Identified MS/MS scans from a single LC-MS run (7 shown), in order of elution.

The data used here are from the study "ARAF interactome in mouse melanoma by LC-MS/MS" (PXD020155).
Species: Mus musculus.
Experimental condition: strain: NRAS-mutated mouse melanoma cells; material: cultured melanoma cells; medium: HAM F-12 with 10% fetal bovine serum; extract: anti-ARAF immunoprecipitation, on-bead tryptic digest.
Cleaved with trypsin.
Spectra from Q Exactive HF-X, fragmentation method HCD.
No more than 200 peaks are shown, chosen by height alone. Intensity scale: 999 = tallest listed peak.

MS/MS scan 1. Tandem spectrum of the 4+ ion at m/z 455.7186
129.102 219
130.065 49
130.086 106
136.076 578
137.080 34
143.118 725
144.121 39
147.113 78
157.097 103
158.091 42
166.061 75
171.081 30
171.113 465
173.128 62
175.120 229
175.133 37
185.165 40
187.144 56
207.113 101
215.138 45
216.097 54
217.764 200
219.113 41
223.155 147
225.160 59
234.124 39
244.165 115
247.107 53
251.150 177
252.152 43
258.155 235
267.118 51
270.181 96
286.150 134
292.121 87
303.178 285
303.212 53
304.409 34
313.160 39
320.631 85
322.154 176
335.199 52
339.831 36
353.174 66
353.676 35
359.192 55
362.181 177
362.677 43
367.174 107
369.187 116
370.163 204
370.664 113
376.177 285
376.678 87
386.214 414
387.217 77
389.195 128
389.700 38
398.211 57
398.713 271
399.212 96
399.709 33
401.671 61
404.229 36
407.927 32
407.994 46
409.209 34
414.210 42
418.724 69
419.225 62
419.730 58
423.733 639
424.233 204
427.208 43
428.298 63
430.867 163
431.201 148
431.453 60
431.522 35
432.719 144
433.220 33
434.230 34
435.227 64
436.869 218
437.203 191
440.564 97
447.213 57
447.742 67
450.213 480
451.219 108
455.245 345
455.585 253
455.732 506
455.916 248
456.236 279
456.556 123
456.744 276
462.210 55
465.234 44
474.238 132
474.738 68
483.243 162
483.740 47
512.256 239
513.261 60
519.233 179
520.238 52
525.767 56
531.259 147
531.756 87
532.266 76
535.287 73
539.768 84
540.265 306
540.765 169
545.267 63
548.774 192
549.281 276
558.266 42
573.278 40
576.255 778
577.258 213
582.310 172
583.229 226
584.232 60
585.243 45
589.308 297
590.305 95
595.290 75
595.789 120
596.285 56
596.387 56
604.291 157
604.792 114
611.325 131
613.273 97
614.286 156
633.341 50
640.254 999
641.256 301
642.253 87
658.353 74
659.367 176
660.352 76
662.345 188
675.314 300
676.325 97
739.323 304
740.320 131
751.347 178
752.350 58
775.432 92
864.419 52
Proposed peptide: EERQAHLTNQYM[+15.9949]QR (prob. 0.99)
Formula: C74H118N26O26S; Bond coverage: 9 of 13; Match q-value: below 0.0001; Protein's organism: Mus musculus; Neutral mass: 1818.845 Da; Order taken from the database: E1-A5
Peak labels: 175.12 is y1; 303.18 is y2; 450.21 is y3; 613.27 is y4; 614.29 is b5; 751.35 is b6; 376.18 is b6²⁺; 864.42 is b7; 432.72 is b7²⁺; 483.24 is b8²⁺; 540.27 is b9²⁺; 604.29 is b10²⁺; 158.09 is y1-NH3; 286.15 is y2-NH3; 386.21 is y3-CH4SO; 549.28 is y4-CH4SO; 367.17 is b6-H2O²⁺; 474.24 is b8-H2O²⁺; 531.26 is b9-H2O²⁺; 595.29 is b10-H2O²⁺; 595.79 is b10-NH3²⁺; 414.21 is internal ERQ; 136.08 is immonium Y; 137.08 is immonium Y 13C; 376.68 is b6²⁺ 13C; 387.22 is y3-CH4SO 13C; 433.22 is b7²⁺ 13C; 451.22 is y3 13C; 474.74 is b8-H2O²⁺ 13C; 483.74 is b8²⁺ 13C; 531.76 is b9-H2O²⁺ 13C; 540.77 is b9²⁺ 13C; 596.29 is b10-NH3²⁺ 13C; 604.79 is b10²⁺ 13C; 752.35 is b6 13C

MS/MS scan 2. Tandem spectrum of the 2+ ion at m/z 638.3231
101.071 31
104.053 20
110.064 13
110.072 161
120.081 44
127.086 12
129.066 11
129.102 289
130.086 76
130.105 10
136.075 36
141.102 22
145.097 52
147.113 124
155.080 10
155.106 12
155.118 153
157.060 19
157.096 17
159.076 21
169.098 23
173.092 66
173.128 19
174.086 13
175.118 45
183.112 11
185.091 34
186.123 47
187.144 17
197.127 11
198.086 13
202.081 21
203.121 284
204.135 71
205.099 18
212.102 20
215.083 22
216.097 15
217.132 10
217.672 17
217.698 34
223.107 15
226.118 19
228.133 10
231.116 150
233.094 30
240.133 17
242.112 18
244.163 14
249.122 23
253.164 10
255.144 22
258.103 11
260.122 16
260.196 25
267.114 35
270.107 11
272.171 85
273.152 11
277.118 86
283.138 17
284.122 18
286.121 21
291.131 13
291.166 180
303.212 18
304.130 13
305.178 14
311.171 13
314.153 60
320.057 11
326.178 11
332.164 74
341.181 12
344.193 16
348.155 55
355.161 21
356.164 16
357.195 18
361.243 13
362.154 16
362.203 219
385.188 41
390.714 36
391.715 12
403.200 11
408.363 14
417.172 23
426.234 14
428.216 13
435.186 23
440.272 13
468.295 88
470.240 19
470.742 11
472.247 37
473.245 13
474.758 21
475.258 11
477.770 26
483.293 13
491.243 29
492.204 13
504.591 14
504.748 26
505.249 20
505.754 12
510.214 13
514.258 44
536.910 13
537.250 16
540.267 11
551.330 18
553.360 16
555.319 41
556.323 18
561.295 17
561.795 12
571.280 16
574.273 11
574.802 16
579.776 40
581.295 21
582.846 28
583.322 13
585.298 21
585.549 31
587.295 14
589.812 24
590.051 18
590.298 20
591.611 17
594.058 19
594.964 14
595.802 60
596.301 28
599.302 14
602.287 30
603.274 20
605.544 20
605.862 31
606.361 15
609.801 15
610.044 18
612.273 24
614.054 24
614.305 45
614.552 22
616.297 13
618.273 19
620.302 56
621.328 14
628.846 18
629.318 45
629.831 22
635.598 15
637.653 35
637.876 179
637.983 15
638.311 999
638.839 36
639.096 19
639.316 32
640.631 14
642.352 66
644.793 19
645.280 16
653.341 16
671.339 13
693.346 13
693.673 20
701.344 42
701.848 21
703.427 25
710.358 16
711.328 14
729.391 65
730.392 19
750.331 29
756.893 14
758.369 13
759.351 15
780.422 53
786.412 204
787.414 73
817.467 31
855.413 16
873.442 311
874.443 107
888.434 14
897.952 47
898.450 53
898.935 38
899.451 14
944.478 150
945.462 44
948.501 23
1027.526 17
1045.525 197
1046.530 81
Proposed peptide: VMTASGSSSPVPR (prob. 0.99)
Formula: C52H90N16O19S; Bond coverage: 10 of 12; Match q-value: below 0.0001; Protein's organism: Mus musculus; Neutral mass: 1274.632 Da; Order taken from the database: V1-M2, P10-V11
Peak labels: 175.12 is y1; 272.17 is y2; 468.30 is y4; 555.32 is y5; 642.35 is y6; 729.39 is y7; 786.41 is y8; 873.44 is y9; 944.48 is y10; 1045.53 is y11; 231.12 is b2; 332.16 is b3; 403.20 is b4; 255.14 is y2-NH3; 428.22 is y9-H2O²⁺; 1027.53 is y11-H2O; 514.26 is y11-H2O²⁺; 579.78 is y12-H2O²⁺; 314.15 is b3-H2O; 385.19 is b4-H2O; 203.12 is a2; 629.32 is prec-H2O²⁺; 198.09 is internal ASG-H2O; 216.10 is internal ASG; 242.11 is internal TAS-H2O; 260.12 is internal TAS; 286.12 is internal MTA-H2O; 304.13 is internal MTA; 104.05 is immonium M; 556.32 is y5 13C; 730.39 is y7 13C; 787.41 is y8 13C; 874.44 is y9 13C; 1046.53 is y11 13C

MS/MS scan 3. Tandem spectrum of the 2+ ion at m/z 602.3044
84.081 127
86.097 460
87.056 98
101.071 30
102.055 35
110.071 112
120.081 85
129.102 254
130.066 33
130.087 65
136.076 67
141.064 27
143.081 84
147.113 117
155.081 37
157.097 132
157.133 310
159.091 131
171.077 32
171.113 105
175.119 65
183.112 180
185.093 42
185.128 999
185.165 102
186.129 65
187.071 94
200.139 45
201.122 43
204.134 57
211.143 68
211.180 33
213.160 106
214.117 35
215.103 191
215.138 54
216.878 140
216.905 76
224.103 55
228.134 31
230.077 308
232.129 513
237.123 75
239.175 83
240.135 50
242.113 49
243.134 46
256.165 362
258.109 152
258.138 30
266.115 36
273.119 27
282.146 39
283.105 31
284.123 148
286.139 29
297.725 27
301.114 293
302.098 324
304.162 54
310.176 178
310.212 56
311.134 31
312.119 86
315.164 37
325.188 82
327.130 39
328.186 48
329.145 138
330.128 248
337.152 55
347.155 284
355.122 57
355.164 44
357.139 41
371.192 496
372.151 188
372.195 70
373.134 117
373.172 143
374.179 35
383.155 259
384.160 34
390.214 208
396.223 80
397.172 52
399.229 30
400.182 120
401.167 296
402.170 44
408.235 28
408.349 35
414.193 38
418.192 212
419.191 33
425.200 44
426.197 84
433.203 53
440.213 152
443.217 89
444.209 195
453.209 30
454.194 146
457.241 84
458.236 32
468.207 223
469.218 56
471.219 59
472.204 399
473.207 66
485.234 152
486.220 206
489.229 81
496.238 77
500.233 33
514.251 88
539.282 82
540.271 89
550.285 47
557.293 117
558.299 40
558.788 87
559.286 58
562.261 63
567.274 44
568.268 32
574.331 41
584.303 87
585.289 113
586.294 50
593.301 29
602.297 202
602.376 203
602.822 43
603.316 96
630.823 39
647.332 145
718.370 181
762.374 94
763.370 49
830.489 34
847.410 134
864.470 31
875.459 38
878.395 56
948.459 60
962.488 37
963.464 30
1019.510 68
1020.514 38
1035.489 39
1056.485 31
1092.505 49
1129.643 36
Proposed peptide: SPGSLSLHDYK (prob. 0.90)
Formula: C53H82N14O18; Bond coverage: 9 of 10; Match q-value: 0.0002; Protein's organism: Mus musculus; Neutral mass: 1202.594 Da; Order taken from the database: S6-L7
Peak labels: 147.11 is y1; 310.18 is y2; 425.20 is y3; 562.26 is y4; 762.37 is y6; 875.46 is y7; 962.49 is y8; 1019.51 is y9; 558.79 is y10²⁺; 185.09 is b2; 242.11 is b3; 329.15 is b4; 129.10 is y1-H2O; 130.09 is y1-NH3; 224.10 is b3-H2O; 311.13 is b4-H2O; 157.10 is a2; 214.12 is a3; 593.30 is prec-H2O²⁺; 84.08 is immonium K-NH3; 86.10 is immonium L/I; 110.07 is immonium H; 136.08 is immonium Y; 559.29 is y10²⁺ 13C; 1020.51 is y9 13C
Further peaks fit a co-eluting peptide: LGSTEATIEER [z=2] - 171.11 is b2; 175.12 is y1; 304.16 is y2; 433.20 is y3; 647.33 is y5; 718.37 is y6; 847.41 is y7; 948.46 is y8; 1035.49 is y9

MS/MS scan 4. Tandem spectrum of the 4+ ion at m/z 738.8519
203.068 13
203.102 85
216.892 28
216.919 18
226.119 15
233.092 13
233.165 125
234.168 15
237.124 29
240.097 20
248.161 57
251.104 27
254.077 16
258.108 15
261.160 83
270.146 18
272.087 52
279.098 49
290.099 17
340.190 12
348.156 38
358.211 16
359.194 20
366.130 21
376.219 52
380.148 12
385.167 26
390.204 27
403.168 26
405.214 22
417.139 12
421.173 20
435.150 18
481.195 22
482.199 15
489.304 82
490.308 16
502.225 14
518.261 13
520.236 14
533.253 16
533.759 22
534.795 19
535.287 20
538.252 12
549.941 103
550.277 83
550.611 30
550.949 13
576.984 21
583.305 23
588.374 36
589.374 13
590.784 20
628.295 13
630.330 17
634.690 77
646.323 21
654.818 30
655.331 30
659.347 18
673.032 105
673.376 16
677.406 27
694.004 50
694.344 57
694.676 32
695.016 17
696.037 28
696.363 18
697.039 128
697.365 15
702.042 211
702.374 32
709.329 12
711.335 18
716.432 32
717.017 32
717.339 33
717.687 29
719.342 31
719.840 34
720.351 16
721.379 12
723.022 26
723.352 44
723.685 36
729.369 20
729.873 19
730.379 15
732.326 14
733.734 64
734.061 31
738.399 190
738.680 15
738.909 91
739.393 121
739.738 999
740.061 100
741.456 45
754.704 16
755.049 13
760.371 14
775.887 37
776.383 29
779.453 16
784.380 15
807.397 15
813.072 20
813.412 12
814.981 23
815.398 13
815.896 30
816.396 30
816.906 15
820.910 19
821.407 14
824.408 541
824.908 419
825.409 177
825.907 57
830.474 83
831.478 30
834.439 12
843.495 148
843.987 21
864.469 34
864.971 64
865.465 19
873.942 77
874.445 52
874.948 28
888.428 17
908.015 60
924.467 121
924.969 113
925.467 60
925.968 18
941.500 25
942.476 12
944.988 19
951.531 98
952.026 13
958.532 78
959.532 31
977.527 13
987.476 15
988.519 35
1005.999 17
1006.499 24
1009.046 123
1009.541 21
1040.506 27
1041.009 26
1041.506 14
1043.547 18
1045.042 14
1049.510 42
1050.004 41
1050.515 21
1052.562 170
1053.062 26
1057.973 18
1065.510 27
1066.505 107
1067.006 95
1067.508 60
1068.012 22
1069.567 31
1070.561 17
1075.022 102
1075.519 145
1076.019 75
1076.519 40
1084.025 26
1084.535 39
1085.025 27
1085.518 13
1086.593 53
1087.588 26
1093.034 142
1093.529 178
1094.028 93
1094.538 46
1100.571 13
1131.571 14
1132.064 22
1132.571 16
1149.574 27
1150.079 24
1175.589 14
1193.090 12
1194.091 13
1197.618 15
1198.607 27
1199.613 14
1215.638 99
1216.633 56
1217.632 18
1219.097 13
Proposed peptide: TTYDSSLSSYTVPLEKDNSEEFRQR (prob. 0.99)
Formula: C126H194N34O48; Bond coverage: 14 of 24; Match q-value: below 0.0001; Protein's organism: Mus musculus; Neutral mass: 2951.378 Da; Order taken from the database: Y3-D4, K16-D17, N18-R25
Peak labels: 1065.51 is y8; 533.25 is y8²⁺; 654.82 is y10²⁺; 719.34 is y11²⁺; 775.89 is y12²⁺; 824.41 is y13²⁺; 549.94 is y13³⁺; 873.94 is y14²⁺; 924.47 is y15²⁺; 1006.00 is y16²⁺; 1049.51 is y17²⁺; 1093.03 is y18²⁺; 1149.57 is y19²⁺; 1193.09 is y20²⁺; 203.10 is b2; 481.20 is b4; 359.19 is y5-H2O²⁺; 815.40 is y13-H2O²⁺; 815.90 is y13-NH3²⁺; 1040.51 is y17-H2O²⁺; 1084.03 is y18-H2O²⁺; 348.16 is b3-H2O; 272.09 is internal DSS-H2O; 290.10 is internal DSS; 340.19 is internal PLE; 366.13 is internal YDS; 380.15 is internal TYD; 583.31 is internal PLEKD; 482.20 is b4 13C; 550.28 is y13³⁺ 13C; 550.61 is y13³⁺ 13C2; 550.95 is y13³⁺ 13C3; 719.84 is y11²⁺ 13C; 776.38 is y12²⁺ 13C; 816.40 is y13-NH3²⁺ 13C; 824.91 is y13²⁺ 13C; 825.41 is y13²⁺ 13C2; 825.91 is y13²⁺ 13C3; 874.45 is y14²⁺ 13C; 874.95 is y14²⁺ 13C2; 924.97 is y15²⁺ 13C; 925.47 is y15²⁺ 13C2; 925.97 is y15²⁺ 13C3; 1006.50 is y16²⁺ 13C; 1041.01 is y17-H2O²⁺ 13C; 1041.51 is y17-H2O²⁺ 13C2; 1050.00 is y17²⁺ 13C; 1050.52 is y17²⁺ 13C2; 1084.54 is y18-H2O²⁺ 13C; 1093.53 is y18²⁺ 13C; 1094.03 is y18²⁺ 13C2; 1094.54 is y18²⁺ 13C3; 1150.08 is y19²⁺ 13C

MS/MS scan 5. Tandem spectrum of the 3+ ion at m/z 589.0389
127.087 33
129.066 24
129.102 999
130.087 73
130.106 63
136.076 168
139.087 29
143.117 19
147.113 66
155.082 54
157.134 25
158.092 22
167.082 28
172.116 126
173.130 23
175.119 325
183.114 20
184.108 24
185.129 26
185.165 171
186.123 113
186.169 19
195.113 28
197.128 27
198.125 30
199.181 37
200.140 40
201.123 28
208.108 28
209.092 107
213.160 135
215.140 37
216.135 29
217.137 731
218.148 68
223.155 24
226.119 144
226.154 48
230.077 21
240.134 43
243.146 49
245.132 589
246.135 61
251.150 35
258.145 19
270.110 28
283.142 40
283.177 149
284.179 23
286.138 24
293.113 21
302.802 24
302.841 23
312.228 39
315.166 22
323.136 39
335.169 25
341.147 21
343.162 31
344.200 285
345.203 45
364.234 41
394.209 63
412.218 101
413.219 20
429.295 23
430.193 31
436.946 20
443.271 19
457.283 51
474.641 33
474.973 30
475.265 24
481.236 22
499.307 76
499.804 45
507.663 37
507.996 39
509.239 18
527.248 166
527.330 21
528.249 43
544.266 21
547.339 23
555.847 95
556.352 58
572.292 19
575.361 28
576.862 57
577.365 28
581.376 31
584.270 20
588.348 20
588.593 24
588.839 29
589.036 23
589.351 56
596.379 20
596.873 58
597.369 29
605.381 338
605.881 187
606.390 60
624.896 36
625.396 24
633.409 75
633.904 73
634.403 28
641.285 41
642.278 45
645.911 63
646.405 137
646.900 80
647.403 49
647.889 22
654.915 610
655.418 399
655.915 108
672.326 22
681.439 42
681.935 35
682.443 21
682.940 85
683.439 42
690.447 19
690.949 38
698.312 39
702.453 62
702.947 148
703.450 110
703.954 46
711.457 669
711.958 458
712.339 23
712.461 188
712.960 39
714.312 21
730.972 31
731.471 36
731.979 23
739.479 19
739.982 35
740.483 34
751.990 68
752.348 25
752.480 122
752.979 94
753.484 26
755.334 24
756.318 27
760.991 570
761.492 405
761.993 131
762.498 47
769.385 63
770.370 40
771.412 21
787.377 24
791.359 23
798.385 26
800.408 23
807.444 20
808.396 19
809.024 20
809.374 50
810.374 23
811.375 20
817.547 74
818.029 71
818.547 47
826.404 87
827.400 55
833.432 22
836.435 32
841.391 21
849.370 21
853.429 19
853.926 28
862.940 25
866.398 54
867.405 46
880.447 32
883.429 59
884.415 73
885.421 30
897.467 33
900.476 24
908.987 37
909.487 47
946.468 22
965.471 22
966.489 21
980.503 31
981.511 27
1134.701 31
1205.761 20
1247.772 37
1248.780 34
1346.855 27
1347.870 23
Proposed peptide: MLVIVVLPVRNSLRR (prob. 0.99)
Formula: C79H145N25O18S; Bond coverage: 7 of 14; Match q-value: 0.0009; Protein's organism: Mus musculus; Neutral mass: 1764.095 Da; Order taken from the database: M1-L2, P8-R14
Peak labels: 175.12 is y1; 499.31 is y8²⁺; 555.85 is y9²⁺; 605.38 is y10²⁺; 654.92 is y11²⁺; 711.46 is y12²⁺; 474.64 is y12³⁺; 760.99 is y13²⁺; 507.66 is y13³⁺; 245.13 is b2; 344.20 is b3; 457.28 is b4; 158.09 is y1-NH3; 596.38 is y10-H2O²⁺; 596.87 is y10-NH3²⁺; 645.91 is y11-H2O²⁺; 646.41 is y11-NH3²⁺; 702.45 is y12-H2O²⁺; 702.95 is y12-NH3²⁺; 751.99 is y13-H2O²⁺; 752.48 is y13-NH3²⁺; 809.02 is y14-NH3²⁺; 217.14 is a2; 589.04 is prec³⁺; 173.13 is internal SL-CO; 183.11 is internal SL-H2O; 185.17 is internal LV-CO; 197.13 is internal PV; 201.12 is internal SL; 213.16 is internal LV; 312.23 is internal VIV; 315.17 is internal NSL; 186.17 is internal LV-CO 13C; 246.14 is b2 13C; 345.20 is b3 13C; 474.97 is y12³⁺ 13C; 508.00 is y13³⁺ 13C; 556.35 is y9²⁺ 13C; 605.88 is y10²⁺ 13C; 655.42 is y11²⁺ 13C; 655.92 is y11²⁺ 13C2; 703.45 is y12-NH3²⁺ 13C; 703.95 is y12-NH3²⁺ 13C2; 711.96 is y12²⁺ 13C; 712.46 is y12²⁺ 13C2; 712.96 is y12²⁺ 13C3; 752.98 is y13-NH3²⁺ 13C; 753.48 is y13-NH3²⁺ 13C2; 761.49 is y13²⁺ 13C; 761.99 is y13²⁺ 13C2; 762.50 is y13²⁺ 13C3

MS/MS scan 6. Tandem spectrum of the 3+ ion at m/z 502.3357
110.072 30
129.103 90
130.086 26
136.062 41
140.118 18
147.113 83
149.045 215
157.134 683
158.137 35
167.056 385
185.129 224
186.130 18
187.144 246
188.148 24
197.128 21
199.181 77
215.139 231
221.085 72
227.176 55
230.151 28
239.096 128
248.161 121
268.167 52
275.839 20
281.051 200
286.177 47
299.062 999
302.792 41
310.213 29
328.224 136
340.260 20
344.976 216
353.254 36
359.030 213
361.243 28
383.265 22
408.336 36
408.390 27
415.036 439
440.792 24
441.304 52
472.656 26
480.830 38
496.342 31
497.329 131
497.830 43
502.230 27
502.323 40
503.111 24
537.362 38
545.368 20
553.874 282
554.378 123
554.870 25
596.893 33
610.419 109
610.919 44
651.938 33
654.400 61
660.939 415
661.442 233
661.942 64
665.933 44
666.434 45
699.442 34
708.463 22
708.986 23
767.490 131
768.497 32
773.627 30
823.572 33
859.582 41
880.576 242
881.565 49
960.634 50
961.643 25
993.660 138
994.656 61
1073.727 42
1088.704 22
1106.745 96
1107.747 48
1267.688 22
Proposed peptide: ALTLLIILRHLTK (prob. 0.99)
Formula: C71H129N19O16; Bond coverage: 10 of 12; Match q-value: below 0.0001; Protein's organism: Mus musculus; Neutral mass: 1503.985 Da; Order taken from the database: A1-L2, R9-H10
Peak labels: 147.11 is y1; 248.16 is y2; 361.24 is y3; 654.40 is y5; 767.49 is y6; 880.58 is y7; 440.79 is y7²⁺; 993.66 is y8; 497.33 is y8²⁺; 1106.75 is y9; 553.87 is y9²⁺; 610.42 is y10²⁺; 660.94 is y11²⁺; 185.13 is b2; 286.18 is b3; 129.10 is y1-H2O; 130.09 is y1-NH3; 230.15 is y2-H2O; 545.37 is y9-NH3²⁺; 651.94 is y11-H2O²⁺; 268.17 is b3-H2O; 157.13 is a2; 310.21 is internal LTL-H2O; 328.22 is internal LTL; 340.26 is internal LLI; 110.07 is immonium H; 158.14 is a2 13C; 186.13 is b2 13C; 497.83 is y8²⁺ 13C; 554.38 is y9²⁺ 13C; 610.92 is y10²⁺ 13C; 661.44 is y11²⁺ 13C; 661.94 is y11²⁺ 13C2; 768.50 is y6 13C; 994.66 is y8 13C; 1107.75 is y9 13C

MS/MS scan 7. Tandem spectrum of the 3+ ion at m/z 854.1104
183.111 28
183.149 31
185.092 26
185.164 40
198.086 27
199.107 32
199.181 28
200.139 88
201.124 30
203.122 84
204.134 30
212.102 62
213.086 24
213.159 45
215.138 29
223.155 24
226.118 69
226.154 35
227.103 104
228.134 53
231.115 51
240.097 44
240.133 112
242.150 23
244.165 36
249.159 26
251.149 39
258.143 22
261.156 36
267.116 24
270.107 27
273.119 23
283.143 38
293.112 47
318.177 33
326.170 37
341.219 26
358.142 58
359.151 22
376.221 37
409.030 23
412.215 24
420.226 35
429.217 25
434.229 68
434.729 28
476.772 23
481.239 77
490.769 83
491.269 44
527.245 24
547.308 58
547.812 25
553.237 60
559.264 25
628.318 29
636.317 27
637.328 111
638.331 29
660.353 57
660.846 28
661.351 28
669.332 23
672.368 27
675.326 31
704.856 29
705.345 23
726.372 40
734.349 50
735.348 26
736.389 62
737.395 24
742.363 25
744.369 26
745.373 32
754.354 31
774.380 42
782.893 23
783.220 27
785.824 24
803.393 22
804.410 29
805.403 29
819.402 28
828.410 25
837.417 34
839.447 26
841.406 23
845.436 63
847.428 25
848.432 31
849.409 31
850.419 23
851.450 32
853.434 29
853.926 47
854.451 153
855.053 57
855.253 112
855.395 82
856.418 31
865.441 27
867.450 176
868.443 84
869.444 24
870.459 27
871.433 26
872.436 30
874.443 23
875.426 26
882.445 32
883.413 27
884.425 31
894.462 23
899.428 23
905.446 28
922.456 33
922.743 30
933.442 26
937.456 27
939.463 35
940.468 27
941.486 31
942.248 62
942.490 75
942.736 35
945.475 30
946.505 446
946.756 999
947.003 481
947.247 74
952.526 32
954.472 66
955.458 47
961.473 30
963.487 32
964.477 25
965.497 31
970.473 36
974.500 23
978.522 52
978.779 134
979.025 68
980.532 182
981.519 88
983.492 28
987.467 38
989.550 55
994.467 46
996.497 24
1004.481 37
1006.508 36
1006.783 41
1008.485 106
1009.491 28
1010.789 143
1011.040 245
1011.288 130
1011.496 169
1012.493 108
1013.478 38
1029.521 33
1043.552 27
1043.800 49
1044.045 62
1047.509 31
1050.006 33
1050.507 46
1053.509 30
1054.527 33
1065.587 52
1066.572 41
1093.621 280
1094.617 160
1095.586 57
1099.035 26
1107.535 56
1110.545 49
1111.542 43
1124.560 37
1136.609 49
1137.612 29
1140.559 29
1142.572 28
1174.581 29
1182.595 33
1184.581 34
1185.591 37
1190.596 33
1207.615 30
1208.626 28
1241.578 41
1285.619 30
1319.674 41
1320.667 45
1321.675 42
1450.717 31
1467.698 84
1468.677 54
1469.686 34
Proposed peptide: THLRDMIILPEMVGSMVGVYNGK (prob. 0.95)
Formula: C112H186N30O32S3; Bond coverage: 15 of 22; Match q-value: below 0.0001; Protein's organism: Mus musculus; Neutral mass: 2559.309 Da; Order taken from the database: T1-M6, P10-E11, G18-V19
Peak labels: 204.13 is y2; 318.18 is y3; 481.24 is y4; 637.33 is y6; 736.39 is y7; 954.47 is y9; 1011.50 is y10; 1110.55 is y11; 1241.58 is y12; 1467.70 is y14; 734.35 is y14²⁺; 754.35 is b6; 867.45 is b7; 434.23 is b7²⁺; 980.53 is b8; 490.77 is b8²⁺; 1093.62 is b9; 547.31 is b9²⁺; 660.35 is b11²⁺; 847.43 is b15²⁺; 1207.62 is b22²⁺; 937.46 is y9-NH3; 994.47 is y10-NH3; 963.49 is b8-NH3; 726.37 is a6; 839.45 is a7; 848.43 is prec-NH3³⁺; 358.14 is internal PEM; 434.73 is b7²⁺ 13C; 491.27 is b8²⁺ 13C; 547.81 is b9²⁺ 13C; 638.33 is y6 13C; 737.40 is y7 13C; 1012.49 is y10 13C; 1094.62 is b9 13C; 1111.54 is y11 13C